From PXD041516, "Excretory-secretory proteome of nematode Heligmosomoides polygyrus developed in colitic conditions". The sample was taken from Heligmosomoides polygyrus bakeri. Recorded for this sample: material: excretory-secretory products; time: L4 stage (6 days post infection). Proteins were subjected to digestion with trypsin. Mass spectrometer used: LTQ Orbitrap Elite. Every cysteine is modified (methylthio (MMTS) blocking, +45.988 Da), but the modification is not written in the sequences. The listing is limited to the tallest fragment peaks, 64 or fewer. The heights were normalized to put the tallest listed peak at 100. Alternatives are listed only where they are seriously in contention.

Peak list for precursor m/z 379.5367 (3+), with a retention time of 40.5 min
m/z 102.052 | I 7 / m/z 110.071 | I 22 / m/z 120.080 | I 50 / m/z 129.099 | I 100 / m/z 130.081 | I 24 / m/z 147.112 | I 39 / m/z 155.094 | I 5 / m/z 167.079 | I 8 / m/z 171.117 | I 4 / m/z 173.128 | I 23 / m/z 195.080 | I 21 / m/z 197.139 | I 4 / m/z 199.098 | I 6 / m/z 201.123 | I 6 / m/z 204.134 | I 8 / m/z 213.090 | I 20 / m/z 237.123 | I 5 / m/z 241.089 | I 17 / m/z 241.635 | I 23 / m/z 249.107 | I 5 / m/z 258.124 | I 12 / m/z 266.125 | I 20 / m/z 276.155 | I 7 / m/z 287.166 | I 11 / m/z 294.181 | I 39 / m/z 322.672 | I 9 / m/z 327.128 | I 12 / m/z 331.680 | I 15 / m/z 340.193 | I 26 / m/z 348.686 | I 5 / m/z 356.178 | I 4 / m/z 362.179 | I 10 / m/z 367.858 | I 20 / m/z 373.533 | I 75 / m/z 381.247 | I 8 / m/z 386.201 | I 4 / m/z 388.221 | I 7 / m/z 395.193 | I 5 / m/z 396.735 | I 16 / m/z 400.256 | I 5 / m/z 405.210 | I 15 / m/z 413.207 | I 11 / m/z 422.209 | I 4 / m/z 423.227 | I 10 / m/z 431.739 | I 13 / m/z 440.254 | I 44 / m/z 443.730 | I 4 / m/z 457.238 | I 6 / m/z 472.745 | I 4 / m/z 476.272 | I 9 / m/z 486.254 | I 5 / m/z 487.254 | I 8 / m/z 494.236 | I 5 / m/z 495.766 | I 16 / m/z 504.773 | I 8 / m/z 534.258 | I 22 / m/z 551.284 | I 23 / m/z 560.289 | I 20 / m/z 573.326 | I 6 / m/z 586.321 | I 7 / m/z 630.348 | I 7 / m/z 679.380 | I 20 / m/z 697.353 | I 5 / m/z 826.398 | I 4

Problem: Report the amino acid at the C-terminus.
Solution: Lysine, i.e. K.

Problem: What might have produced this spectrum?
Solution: {"QESLKQEFK": "99%"}

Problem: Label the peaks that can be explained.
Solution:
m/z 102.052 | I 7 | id unknown / m/z 110.071 | I 22 | id unknown / m/z 120.080 | I 50 | id immonium F / m/z 129.099 | I 100 | id unknown / m/z 130.081 | I 24 | id unknown / m/z 147.112 | I 39 | id y1 / m/z 155.094 | I 5 | id unknown / m/z 167.079 | I 8 | id unknown / m/z 171.117 | I 4 | id unknown / m/z 173.128 | I 23 | id int SL-CO / m/z 195.080 | I 21 | id unknown / m/z 197.139 | I 4 | id unknown / m/z 199.098 | I 6 | id unknown / m/z 201.123 | I 6 | id int SL / m/z 204.134 | I 8 | id unknown / m/z 213.090 | I 20 | id unknown / m/z 237.123 | I 5 | id unknown / m/z 241.089 | I 17 | id unknown / m/z 241.635 | I 23 | id unknown / m/z 249.107 | I 5 | id unknown / m/z 258.124 | I 12 | id unknown / m/z 266.125 | I 20 | id unknown / m/z 276.155 | I 7 | id unknown / m/z 287.166 | I 11 | id unknown / m/z 294.181 | I 39 | id y2 / m/z 322.672 | I 9 | id unknown / m/z 327.128 | I 12 | id b3-H2O / m/z 331.680 | I 15 | id y5-NH3^2+ / m/z 340.193 | I 26 | id y5^2+ / m/z 348.686 | I 5 | id b6-H2O^2+ / m/z 356.178 | I 4 | id unknown / m/z 362.179 | I 10 | id unknown / m/z 367.858 | I 20 | id unknown / m/z 373.533 | I 75 | id precursor-H2O^3+ / m/z 381.247 | I 8 | id unknown / m/z 386.201 | I 4 | id unknown / m/z 388.221 | I 7 | id y6-NH3^2+ / m/z 395.193 | I 5 | id unknown / m/z 396.735 | I 16 | id y6^2+ / m/z 400.256 | I 5 | id unknown / m/z 405.210 | I 15 | id y3-H2O / m/z 413.207 | I 11 | id b7-H2O^2+ / m/z 422.209 | I 4 | id unknown / m/z 423.227 | I 10 | id y3 / m/z 431.739 | I 13 | id y7-NH3^2+ / m/z 440.254 | I 44 | id y7^2+ / m/z 443.730 | I 4 | id unknown / m/z 457.238 | I 6 | id unknown / m/z 472.745 | I 4 | id unknown / m/z 476.272 | I 9 | id unknown / m/z 486.254 | I 5 | id unknown / m/z 487.254 | I 8 | id unknown / m/z 494.236 | I 5 | id unknown / m/z 495.766 | I 16 | id y8-H2O^2+ / m/z 504.773 | I 8 | id y8^2+ / m/z 534.258 | I 22 | id y4-NH3 / m/z 551.284 | I 23 | id y4 / m/z 560.289 | I 20 | id unknown / m/z 573.326 | I 6 | id unknown / m/z 586.321 | I 7 | id b5 / m/z 630.348 | I 7 | id unknown / m/z 679.380 | I 20 | id y5 / m/z 697.353 | I 5 | id b6-NH3 / m/z 826.398 | I 4 | id b7-NH3

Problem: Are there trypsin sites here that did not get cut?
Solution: Cleavage did not occur after K5; the total is 1.